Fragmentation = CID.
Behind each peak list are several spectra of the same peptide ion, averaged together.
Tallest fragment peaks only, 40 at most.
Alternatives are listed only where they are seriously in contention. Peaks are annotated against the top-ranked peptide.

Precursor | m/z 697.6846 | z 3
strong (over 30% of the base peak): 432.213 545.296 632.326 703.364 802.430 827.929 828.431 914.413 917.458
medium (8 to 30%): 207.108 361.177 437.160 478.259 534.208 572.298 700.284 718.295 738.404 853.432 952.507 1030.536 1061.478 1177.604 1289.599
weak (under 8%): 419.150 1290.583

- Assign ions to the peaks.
  361.18 y3 +ADR, 432.21 y4 +A, 545.30 y5 +L, 632.33 y6 +S, 703.36 y7 +A, 802.43 y8 +V, 917.46 y9 +D, 1030.54 y10 +L, 1177.60 y11 +F, 827.93 y16^2, 437.16 b4, 534.21 b5 +P, 718.30 b7 +PS, 914.41 b9 +PV, 1061.48 b10 +F, 419.15 b4-H2O, 700.28 b7-H2O, 207.11 a2, 478.26 int(PPSPV), 572.30 int(PVFLD), 828.43 y16^2 iso1

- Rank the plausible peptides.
  SFDSPPSPVFLDVASLAADR
Confidence in the match: 99%
Other contenders: none found

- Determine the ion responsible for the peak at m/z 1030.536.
  Ion y10 is the peak at m/z 1030.536: the last 10 residues (LDVASLAADR), charge 1+.

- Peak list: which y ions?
  y3, y4, y5, y6, y7, y8, y9, y10, y11 and y16.